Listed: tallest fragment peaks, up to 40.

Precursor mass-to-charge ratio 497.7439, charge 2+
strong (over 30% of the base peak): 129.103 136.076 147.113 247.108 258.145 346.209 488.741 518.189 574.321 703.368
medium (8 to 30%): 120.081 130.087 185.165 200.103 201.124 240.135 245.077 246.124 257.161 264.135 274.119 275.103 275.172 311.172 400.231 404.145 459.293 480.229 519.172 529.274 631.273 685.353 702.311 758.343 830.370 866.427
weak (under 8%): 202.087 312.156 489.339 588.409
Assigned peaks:
* 147.113 = y(1) +K
* 275.172 = y(2) +Q
* 346.209 = y(3) +A
* 459.293 = y(4) +I
* 574.321 = y(5) +D
* 703.368 = y(6) +E
* 866.427 = y(7) +Y
* 129.103 = y(1)-H2O
* 130.087 = y(1)-NH3
* 257.161 = y(2)-H2O
* 258.145 = y(2)-NH3
* 685.353 = y(6)-H2O
* 274.119 = b(2)-H2O
* 275.103 = b(2)-NH3
* 404.145 = b(3)-NH3
* 518.189 = b(4)-H2O
* 519.172 = b(4)-NH3
* 631.273 = b(5)-H2O
* 702.311 = b(6)-H2O
* 830.370 = b(7)-H2O
* 264.135 = a(2)
* 488.741 = precursor-H2O++
* 200.103 = internal AQ
* 245.077 = internal ED
* 136.076 = immonium Y
Putative peptide: QYEDIAQK
Assignment confidence: 99%
PTMs: none; Monoisotopic mass: 993.4767 Da; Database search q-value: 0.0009; Protein: Keratin, type II cytoskeletal 1 (KRT1, P04264)

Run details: Sample source (organism): Arabidopsis thaliana. Sample details: strain: Col-0; material: seedlings, 7-day-old; extract: streptavidin pull-down of biotinylated proteins, on-bead trypsin digest. Peptides were produced with trypsin as the protease. Instrument: Orbitrap Exploris 480; fragmentation: HCD.